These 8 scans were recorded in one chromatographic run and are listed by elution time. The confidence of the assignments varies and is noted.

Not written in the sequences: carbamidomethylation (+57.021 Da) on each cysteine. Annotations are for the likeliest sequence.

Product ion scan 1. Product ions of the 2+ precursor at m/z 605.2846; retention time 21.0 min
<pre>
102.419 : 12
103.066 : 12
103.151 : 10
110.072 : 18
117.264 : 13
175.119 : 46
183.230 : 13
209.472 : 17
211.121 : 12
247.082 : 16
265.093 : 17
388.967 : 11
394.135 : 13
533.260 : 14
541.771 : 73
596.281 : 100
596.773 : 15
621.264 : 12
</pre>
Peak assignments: nothing assigned
Candidates: none found

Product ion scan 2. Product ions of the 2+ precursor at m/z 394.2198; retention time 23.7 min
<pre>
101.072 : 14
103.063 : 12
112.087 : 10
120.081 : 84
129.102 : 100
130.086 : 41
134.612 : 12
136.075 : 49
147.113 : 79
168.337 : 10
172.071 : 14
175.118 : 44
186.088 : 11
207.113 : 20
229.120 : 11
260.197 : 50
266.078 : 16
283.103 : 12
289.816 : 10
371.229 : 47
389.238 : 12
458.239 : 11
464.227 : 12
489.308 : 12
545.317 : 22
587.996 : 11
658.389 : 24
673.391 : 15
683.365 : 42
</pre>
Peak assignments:
y1+ 147.113
y2+ 260.197
y3+ 389.238
y6+ 673.391
b2+ 172.071
y1-H2O+ 129.102
y1-NH3+ 130.086
y3-H2O+ 371.229
b3-NH3+ 283.103
Q immonium 101.072
Candidates:
1. NGQVEIK (prob. 90%)
Backbone bonds with an ion: 5 of 6

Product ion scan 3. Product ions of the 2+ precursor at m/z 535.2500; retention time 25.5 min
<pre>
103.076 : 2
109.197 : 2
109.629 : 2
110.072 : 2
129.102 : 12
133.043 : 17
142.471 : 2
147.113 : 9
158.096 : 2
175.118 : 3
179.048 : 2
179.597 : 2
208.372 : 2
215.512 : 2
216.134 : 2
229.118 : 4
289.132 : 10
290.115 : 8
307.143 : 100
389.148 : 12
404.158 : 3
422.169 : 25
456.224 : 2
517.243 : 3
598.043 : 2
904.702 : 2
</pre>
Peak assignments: nothing assigned
Candidates: not identified

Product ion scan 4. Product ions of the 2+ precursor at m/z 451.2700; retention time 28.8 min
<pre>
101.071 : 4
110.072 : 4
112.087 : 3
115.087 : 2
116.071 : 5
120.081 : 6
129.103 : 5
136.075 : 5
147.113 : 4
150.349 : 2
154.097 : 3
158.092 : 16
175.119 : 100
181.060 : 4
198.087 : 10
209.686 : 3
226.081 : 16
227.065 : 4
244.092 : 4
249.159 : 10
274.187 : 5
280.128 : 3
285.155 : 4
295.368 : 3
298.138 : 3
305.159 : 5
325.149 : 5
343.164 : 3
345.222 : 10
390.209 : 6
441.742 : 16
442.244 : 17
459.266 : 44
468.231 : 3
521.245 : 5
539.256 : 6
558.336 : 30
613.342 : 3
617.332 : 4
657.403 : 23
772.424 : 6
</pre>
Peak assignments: nothing assigned
Candidates: no confident match
Several fragments fit a peptide of similar m/z: QDVVNAVR, charge 2, m/z 450.75; its peaks: y1+ 175.119, b2+ 244.092, y2+ 274.187, b3+ 343.164, y3+ 345.222, y4+ 459.266, y5+ 558.336, y6+ 657.403

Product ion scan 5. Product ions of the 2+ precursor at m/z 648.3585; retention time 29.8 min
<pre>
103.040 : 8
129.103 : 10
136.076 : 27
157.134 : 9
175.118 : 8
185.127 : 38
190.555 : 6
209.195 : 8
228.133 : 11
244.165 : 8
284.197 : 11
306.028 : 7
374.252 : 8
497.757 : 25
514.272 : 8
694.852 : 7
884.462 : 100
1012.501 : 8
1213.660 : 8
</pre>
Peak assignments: nothing assigned
Candidates: unknown

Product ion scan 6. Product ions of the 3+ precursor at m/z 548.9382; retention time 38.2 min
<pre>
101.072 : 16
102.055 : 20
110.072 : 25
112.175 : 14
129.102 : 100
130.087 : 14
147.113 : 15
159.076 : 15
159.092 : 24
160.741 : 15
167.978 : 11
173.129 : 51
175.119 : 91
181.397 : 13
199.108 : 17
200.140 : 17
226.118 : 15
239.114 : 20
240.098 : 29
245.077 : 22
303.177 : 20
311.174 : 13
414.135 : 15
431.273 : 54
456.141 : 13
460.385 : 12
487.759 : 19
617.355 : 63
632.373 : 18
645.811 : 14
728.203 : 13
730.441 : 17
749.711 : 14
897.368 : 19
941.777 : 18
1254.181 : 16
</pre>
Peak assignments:
y1+ 175.119
y2+ 303.177
y3+ 431.273
y4+ 617.355
y5+ 730.441
y7++ 487.759
b2-H2O+ 239.114
b2-NH3+ 240.098
b8-H2O+ 897.368
a1+ 101.072
DE internal 245.077
E immonium 102.055
W immonium 159.092
Candidates:
1. QQVADEDEIWKQR (prob. 98%)
Backbone bonds with an ion: 6 of 12

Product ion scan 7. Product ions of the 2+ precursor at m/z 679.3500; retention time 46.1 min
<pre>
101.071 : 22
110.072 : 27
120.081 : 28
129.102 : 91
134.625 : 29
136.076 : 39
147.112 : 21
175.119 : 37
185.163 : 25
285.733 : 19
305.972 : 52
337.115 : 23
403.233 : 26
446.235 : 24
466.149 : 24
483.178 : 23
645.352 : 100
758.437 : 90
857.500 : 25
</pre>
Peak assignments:
y1+ 175.119
y3+ 403.233
y5+ 645.352
y6+ 758.437
y7+ 857.500
b4-H2O+ 483.178
Q immonium 101.071
Candidates:
1. ENQEVILEEVR (prob. 90%)
Backbone bonds with an ion: 5 of 10

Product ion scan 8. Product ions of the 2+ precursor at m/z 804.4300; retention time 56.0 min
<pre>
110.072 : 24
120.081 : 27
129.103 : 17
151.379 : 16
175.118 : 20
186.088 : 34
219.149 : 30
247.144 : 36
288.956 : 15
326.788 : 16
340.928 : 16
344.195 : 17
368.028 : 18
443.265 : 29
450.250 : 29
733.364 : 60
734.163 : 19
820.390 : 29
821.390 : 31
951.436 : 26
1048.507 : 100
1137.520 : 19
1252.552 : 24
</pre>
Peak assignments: nothing assigned
Candidates: none found

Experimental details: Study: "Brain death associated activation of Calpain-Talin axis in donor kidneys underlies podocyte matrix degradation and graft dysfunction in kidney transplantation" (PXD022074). The specimen is from Homo sapiens. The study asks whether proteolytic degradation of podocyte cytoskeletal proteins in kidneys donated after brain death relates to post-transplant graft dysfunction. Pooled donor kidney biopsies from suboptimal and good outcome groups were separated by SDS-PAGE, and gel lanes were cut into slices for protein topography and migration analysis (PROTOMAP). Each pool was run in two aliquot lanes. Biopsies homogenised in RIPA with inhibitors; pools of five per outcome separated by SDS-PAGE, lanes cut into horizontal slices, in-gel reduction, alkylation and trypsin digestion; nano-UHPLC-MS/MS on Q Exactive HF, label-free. Recorded for this sample: run type: fraction series; material: kidney cortex biopsy, pooled; fraction: gel slice 03. Digestion protease: trypsin. Spectrometer: Q Exactive HF.